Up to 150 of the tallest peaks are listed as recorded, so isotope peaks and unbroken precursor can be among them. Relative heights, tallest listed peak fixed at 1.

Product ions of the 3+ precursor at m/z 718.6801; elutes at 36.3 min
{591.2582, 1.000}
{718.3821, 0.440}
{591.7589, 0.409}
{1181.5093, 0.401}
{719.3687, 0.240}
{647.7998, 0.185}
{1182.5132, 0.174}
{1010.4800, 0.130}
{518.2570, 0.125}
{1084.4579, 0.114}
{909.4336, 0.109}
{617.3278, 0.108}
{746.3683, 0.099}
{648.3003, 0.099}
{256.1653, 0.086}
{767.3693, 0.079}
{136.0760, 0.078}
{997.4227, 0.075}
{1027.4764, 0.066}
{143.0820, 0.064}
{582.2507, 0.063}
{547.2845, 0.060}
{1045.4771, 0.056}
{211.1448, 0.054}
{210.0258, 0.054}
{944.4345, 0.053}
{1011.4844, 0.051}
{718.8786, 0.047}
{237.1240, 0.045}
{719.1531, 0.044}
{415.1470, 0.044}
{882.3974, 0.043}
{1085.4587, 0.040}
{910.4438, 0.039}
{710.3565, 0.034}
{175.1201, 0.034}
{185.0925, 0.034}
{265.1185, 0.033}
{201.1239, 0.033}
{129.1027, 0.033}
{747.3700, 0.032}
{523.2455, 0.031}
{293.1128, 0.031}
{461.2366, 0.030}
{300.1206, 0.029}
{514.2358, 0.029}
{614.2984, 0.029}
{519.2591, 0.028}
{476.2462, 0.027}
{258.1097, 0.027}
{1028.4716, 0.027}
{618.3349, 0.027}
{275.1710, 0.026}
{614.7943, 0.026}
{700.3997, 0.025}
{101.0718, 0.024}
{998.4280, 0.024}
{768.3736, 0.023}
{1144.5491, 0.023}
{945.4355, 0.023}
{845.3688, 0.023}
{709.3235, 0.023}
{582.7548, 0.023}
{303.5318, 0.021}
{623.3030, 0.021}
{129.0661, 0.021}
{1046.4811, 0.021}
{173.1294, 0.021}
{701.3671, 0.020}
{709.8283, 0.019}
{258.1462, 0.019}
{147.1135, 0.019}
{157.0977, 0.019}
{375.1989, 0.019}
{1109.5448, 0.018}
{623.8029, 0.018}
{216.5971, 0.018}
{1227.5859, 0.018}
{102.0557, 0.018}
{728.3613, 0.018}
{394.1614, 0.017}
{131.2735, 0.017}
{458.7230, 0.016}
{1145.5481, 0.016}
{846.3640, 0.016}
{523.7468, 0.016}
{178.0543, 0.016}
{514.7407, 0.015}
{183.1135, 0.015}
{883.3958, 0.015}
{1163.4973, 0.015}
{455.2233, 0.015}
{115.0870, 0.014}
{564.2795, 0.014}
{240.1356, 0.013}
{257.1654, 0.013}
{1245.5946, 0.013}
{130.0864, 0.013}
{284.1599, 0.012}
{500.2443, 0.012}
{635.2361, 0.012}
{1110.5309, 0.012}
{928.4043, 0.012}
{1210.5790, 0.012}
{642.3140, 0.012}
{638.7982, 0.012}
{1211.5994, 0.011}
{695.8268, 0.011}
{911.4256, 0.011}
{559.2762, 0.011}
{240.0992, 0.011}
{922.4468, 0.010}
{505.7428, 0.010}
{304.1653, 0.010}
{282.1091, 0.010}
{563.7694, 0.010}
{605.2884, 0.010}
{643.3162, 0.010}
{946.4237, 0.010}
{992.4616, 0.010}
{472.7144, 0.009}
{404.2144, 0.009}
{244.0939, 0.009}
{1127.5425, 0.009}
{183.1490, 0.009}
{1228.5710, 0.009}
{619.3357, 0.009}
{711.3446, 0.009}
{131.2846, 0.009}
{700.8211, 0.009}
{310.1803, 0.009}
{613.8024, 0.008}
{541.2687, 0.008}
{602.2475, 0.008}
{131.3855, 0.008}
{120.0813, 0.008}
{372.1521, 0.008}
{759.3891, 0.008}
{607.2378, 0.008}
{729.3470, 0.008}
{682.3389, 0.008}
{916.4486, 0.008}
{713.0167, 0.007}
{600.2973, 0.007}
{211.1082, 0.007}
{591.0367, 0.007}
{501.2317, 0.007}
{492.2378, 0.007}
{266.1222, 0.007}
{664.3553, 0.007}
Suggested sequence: GAEQTDKDVTVTYEVGGEQK [99%]
Modifications: none
Calculated mass: 2153.0124 Da
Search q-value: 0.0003
From protein: Dihydrolipoyl dehydrogenase (lpdA, A0ABT6TFS5)
Protein positions: 242-261
Assignments: a2 = 101.07, Imm-E = 102.06, b2 = 129.07, y1-H2O = 129.10, y1-NH3 = 130.09, Imm-Y = 136.08, y1 = 147.11, b3-H2O = 240.10, internal GGE = 244.09, b3 = 258.11, y2-NH3 = 258.15, y2 = 275.17, internal GGEQ = 372.15, internal TYE = 394.16, y3 = 404.21, y8++ = 455.22, y4 = 461.24, b9++ = 472.71, y5-H2O = 500.24, y5-NH3 = 501.23, y9++ = 505.74, b10-H2O++ = 514.24, b10-H2O++ isotope = 514.74, y5 = 518.26, y5 isotope = 519.26, b10++ = 523.25, b10++ isotope = 523.75, b11-H2O++ = 563.77, y6-NH3 = 600.30, b6 = 602.25, b12-H2O++ = 614.30, b12-H2O++ isotope = 614.79, y6 = 617.33, y6 isotope = 618.33, y6 2nd isotope = 619.34, b12++ = 623.30, b12++ isotope = 623.80, b13-H2O++ = 695.83, y7-H2O = 728.36, y7-NH3 = 729.35, y7 = 746.37, y7 isotope = 747.37, b8 = 845.37, y8 = 909.43, y8 isotope = 910.44, b9 = 944.43, b9 isotope = 945.44, y9-H2O = 992.46, y9 = 1010.48, y9 isotope = 1011.48, b10-H2O = 1027.48, b10-H2O isotope = 1028.47, b10 = 1045.48, b10 isotope = 1046.48, y10 = 1109.54, b11 = 1144.55, b11 isotope = 1145.55, y11 = 1210.58, b12-H2O = 1227.59, b12-NH3 = 1228.57, b12 = 1245.59

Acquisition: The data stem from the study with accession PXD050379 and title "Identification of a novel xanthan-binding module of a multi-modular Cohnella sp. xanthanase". Species: Cohnella sp. Sample details: strain: 56 VKM B-36720; genome: JAZDQE000000000; material: culture supernatant (secretome); extract: in-gel tryptic digest. Proteolytic enzyme: trypsin. Spectra were recorded on Q Exactive HF using HCD fragmentation.